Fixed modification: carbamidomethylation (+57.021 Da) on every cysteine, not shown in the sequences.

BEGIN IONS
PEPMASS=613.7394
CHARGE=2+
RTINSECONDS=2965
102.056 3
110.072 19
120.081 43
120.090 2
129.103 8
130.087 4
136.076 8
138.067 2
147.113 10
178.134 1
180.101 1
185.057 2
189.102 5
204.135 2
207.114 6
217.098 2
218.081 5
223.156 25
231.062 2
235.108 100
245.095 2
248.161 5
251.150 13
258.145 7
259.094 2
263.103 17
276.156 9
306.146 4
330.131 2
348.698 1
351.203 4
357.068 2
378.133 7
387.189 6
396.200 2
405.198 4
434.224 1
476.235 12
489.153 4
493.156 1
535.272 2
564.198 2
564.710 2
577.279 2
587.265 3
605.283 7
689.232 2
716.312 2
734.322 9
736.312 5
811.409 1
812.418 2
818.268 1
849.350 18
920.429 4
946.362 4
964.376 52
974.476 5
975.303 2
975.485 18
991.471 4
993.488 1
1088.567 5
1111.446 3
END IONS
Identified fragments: 102.056: Imm-E, 120.081: Imm-F, 129.103: y1-H2O, 130.087: y1-NH3, 147.113: y1, 231.062: DD internal, 235.108: a2, 245.095: b2-H2O, 258.145: y2-H2O, 259.094: EE internal, 263.103: b2, 276.156: y2, 330.131: EEA internal, 378.133: b3, 387.189: y3-H2O, 405.198: y3, 476.235: y4, 493.156: b4, 587.265: y5-H2O, 605.283: y5, 716.312: y6-H2O, 734.322: y6, 849.350: y7, 946.362: y8-H2O, 964.376: y8, 1111.446: y9
Putative IDs:
1. DFDDEEAEEK (confidence 99%)
Mods: none | Calculated mass: 1225.4623 Da | Matched intensity: 66% | Bond coverage: 9 of 9 | From protein: Nucleophosmin (NPM1, P06748) | Residues: 180-189 | Organism: Homo sapiens | Measured neutral mass: 1225.464 Da | Residues the ladder does not order: none

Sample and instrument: The specimen is from Homo sapiens. Sample details: material: cell line. Ions fragmented via HCD.